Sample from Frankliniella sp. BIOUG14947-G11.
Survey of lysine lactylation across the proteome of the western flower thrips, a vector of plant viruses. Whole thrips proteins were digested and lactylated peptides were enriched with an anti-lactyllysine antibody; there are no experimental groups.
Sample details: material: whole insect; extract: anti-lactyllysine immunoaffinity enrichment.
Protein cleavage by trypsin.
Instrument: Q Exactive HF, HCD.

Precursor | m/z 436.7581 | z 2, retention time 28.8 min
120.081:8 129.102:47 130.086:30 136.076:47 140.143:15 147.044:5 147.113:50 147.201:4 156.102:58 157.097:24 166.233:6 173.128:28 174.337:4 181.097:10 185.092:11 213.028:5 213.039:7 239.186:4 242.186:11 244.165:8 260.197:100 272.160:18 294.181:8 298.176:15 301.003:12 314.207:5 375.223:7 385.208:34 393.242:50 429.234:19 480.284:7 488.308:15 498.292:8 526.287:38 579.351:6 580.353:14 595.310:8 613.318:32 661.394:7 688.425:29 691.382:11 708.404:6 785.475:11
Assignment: SPK(lac)IDIK
Match confidence: 0.90
PTMs: lactylation on K3
Molecular formula: C39H69N9O13
Monoisotopic mass: 871.5015 Da
Error: +0.2 ppm
Backbone bonds with an ion: 6 of 6
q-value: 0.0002
Source protein: Apolipophorins (LOC113210405, A0A9C6UD72)
Order not shown by the fragments: none
Assigned peaks:
y1+	147.113
y2+	260.197
y3+	375.223
y4+	488.308
y5+	688.425
y6+	785.475
y6++	393.242
b2+	185.092
b3+	385.208
b4+	498.292
b5+	613.318
y1-H2O+	129.102
y1-NH3+	130.086
y2-H2O+	242.186
b4-H2O+	480.284
b5-H2O+	595.310
a2+	157.097
internal-PK(lac)	298.176
internal-K(lac)I	314.207
internal-K(lac)ID	429.234
internal-PK(lac)ID	526.287